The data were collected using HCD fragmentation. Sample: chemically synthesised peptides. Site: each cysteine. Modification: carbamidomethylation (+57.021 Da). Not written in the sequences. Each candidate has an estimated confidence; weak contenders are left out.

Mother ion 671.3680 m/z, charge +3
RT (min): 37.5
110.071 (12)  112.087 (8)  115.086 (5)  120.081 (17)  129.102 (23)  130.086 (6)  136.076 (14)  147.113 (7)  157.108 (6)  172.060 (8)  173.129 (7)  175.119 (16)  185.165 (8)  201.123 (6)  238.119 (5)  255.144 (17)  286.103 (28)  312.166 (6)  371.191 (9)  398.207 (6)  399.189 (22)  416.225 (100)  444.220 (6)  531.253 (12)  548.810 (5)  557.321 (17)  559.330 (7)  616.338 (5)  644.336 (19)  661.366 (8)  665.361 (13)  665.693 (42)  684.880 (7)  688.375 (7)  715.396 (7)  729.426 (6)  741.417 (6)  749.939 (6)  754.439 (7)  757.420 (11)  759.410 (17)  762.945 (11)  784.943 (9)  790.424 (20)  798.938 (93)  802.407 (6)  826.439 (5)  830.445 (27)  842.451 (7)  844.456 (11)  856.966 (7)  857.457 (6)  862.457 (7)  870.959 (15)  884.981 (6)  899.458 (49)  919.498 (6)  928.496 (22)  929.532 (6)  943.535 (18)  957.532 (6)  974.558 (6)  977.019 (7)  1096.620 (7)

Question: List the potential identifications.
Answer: RSAESLLSLRPSALDSGPR
Confidence in the match: near certain
Other contenders: nothing close

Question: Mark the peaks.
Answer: 175.12 y1; 416.23 y4; 802.41 y8; 899.46 y9; 784.94 y15 2+; 884.98 y17 2+; 928.50 y18 2+; 444.22 b4; 531.25 b5; 644.34 b6; 757.42 b7; 844.46 b8; 957.53 b9; 557.32 b10 2+; 684.88 b13 2+; 741.42 b14 2+; 798.94 b15 2+; 842.45 b16 2+; 870.96 b17 2+; 919.50 b18 2+; 157.11 y1-H2O; 255.14 y2-NH3; 312.17 y3-NH3; 826.44 b8-H2O; 1096.62 b10-NH3; 548.81 b10-NH3 2+; 790.42 b15-NH3 2+; 862.46 b17-NH3 2+; 616.34 a6; 729.43 a7; 665.36 p-H2O 3+; 665.69 p-NH3 3+; 173.13 internal-SL-CO; 201.12 internal-SL; 112.09 imm. R-NH3

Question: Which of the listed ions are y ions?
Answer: y1, y4, y8, y9, y15, y17 and y18.

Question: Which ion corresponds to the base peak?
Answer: The identity of the m/z 416.225 peak is y4: the last 4 residues (SGPR), charge 1+.